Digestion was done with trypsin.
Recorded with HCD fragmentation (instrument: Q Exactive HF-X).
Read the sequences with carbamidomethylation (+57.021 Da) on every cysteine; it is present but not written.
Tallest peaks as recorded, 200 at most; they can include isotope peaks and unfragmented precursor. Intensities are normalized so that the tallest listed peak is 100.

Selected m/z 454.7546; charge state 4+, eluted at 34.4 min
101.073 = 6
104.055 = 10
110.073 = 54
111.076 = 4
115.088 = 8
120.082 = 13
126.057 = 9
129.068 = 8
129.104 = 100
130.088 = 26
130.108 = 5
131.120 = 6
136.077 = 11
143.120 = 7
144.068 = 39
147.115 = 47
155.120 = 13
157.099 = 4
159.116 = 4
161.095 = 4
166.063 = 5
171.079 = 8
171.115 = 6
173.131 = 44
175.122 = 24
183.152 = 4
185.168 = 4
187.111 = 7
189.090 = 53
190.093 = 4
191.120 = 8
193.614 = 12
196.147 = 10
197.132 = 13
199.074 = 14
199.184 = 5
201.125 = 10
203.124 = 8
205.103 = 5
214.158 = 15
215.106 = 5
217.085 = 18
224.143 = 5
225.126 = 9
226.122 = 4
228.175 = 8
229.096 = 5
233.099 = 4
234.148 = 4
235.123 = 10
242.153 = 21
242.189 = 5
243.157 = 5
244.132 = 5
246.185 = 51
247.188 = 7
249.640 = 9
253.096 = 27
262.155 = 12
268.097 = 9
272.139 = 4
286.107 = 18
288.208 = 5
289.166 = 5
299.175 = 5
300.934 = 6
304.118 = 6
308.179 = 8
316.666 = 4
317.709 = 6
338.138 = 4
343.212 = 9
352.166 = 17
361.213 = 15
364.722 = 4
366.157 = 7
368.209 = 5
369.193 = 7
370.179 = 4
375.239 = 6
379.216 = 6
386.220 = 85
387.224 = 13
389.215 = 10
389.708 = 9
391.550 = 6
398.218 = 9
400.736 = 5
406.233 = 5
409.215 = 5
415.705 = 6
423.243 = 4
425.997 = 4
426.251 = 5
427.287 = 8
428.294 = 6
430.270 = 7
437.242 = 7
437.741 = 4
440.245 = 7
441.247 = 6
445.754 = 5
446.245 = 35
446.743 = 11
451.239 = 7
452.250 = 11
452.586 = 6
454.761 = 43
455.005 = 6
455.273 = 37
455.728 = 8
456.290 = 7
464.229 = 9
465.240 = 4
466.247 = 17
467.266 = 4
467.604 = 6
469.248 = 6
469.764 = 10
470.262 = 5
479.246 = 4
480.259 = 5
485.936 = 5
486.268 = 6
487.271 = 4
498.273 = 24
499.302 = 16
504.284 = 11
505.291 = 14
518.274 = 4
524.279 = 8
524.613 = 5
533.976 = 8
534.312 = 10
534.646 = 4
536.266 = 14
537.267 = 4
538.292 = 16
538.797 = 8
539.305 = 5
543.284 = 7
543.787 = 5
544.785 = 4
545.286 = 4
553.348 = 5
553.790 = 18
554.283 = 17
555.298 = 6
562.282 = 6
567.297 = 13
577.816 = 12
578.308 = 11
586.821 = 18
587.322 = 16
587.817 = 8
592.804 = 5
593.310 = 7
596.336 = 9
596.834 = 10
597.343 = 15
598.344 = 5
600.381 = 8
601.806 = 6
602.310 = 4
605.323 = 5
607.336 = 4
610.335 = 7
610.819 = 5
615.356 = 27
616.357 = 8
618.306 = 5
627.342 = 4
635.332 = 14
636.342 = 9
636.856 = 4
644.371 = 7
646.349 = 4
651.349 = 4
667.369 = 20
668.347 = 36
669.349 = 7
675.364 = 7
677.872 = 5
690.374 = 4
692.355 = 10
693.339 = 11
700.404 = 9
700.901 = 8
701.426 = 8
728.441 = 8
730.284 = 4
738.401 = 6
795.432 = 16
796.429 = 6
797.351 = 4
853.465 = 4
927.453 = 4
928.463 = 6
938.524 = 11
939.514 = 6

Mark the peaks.
147.115 = y(1); 246.185 = y(2); 361.213 = y(3); 498.273 = y(4); 249.640 = y(4)(2+); 597.343 = y(5); 299.175 = y(5)(2+); 938.524 = y(10); 469.764 = y(10)(2+); 538.292 = y(11)(2+); 586.821 = y(12)(2+); 391.550 = y(12)(3+); 700.404 = y(14)(2+); 467.266 = y(14)(3+); 533.976 = y(16)(3+); 400.736 = y(16)(4+); 425.997 = y(17)(4+); 217.085 = b(2); 304.118 = b(3); 644.371 = b(6); 553.790 = b(12)(2+); 610.335 = b(13)(2+); 440.245 = b(14)(3+); 485.936 = b(15)(3+); 524.279 = b(16)(3+); 129.104 = y(1)-H2O; 130.088 = y(1)-NH3; 228.175 = y(2)-H2O; 480.259 = y(4)-H2O; 577.816 = y(12)-H2O(2+); 578.308 = y(12)-NH3(2+); 199.074 = b(2)-H2O; 286.107 = b(3)-H2O; 627.342 = b(6)-NH3; 651.349 = b(14)-NH3(2+); 189.090 = a(2); 229.096 = int. GGGG; 352.166 = int. VHD; 428.294 = int. SLKV; 430.270 = int. TSLK; 451.239 = int. VHDV; 110.073 = imm(H); 111.076 = imm(H) isotope; 130.108 = y(1)-H2O isotope; 190.093 = a(2) isotope; 247.188 = y(2) isotope; 426.251 = y(17)(4+) isotope; 467.604 = y(14)(3+) isotope; 470.262 = y(10)(2+) isotope; 486.268 = b(15)(3+) isotope; 524.613 = b(16)(3+) isotope; 534.312 = y(16)(3+) isotope; 534.646 = y(16)(3+) 2nd isotope; 538.797 = y(11)(2+) isotope; 587.322 = y(12)(2+) isotope; 598.344 = y(5) isotope; 700.901 = y(14)(2+) isotope

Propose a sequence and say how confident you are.
DTSLKVPHGGGGIVHDVK
Confidence in the match: 99%